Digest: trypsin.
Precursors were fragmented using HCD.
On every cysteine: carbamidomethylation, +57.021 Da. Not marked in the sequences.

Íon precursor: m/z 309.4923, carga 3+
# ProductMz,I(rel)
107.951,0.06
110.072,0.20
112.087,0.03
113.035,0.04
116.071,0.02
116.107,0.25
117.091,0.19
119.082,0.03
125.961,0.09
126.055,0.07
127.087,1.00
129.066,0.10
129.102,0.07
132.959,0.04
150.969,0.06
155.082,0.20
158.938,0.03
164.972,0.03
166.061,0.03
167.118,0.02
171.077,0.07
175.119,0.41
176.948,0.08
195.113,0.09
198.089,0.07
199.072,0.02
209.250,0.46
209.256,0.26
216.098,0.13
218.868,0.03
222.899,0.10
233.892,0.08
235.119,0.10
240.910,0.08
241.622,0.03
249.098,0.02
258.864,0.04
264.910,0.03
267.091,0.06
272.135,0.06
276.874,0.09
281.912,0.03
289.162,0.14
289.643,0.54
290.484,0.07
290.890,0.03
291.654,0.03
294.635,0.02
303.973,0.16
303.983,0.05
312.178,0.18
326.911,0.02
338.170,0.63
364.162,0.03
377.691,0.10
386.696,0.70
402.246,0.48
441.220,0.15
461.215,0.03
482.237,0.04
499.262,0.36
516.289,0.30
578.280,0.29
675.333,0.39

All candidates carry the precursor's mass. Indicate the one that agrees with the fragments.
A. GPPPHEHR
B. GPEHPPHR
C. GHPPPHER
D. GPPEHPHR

Option A.

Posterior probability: 0.99
Fragment matches: 175.12: y1 | 312.18: y2 | 441.22: y3 | 578.28: y4 | 289.64: y4++ | 675.33: y5 | 338.17: y5++ | 386.70: y6++ | 290.48: y7+++ | 155.08: b2 | 377.69: y6-H2O++ | 127.09: a2 | 167.12: internal PP-CO | 195.11: internal PP | 235.12: internal PH | 364.16: internal PHE | 461.22: internal PPHE | 110.07: Imm-H | 112.09: Imm-R-NH3